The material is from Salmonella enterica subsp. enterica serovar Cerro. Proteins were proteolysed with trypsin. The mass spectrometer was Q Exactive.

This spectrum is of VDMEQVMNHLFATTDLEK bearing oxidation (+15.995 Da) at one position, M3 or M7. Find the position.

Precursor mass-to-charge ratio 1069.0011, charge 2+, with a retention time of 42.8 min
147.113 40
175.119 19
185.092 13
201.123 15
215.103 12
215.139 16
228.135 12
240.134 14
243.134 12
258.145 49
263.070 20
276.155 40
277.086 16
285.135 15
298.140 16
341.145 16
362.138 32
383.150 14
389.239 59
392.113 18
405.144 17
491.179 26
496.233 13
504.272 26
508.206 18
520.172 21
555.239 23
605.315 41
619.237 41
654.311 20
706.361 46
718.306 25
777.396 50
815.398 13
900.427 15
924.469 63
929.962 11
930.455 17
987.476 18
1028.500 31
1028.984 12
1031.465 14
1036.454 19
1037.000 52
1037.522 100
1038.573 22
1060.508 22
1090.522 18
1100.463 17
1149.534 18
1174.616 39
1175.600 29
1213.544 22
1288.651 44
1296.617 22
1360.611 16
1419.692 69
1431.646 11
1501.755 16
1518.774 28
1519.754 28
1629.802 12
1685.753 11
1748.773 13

Ion(s) b_3 at 362.138, b_5 at 619.237 and y_12 at 1419.692: match for M3, no match for M7. The modification resides on M3; written in full, VDM[Oxidation]EQVMNHLFATTDLEK.

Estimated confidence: 99%
Labelled peaks:
147.113  y_1
215.103  b_2
215.139  int. LE-28
228.135  int. QV
243.134  int. LE
258.145  y_2-18
263.070  int. DM[Oxidation]
276.155  y_2
277.086  int. M[Oxidation]E
298.140  b_3-64
362.138  b_3
383.150  int. MNH
389.239  y_3
392.113  int. DM[Oxidation]E
405.144  int. M[Oxidation]EQ
491.179  b_4
496.233  int. MNHL
504.272  y_4
520.172  int. DM[Oxidation]EQ
555.239  b_5-64
605.315  y_5
619.237  b_5
654.311  b_6-64
706.361  y_6
718.306  b_6
777.396  y_7
815.398  y_14-17^2
924.469  y_8
1036.454  b_9-64
1037.000  precursor-64^2
1060.508  precursor-17^2
1100.463  b_9
1149.534  b_10-64
1174.616  y_10
1213.544  b_10
1288.651  y_11
1360.611  b_11
1419.692  y_12
1431.646  b_12
1501.755  y_13-17
1518.774  y_13
1629.802  y_14-17
1748.773  b_15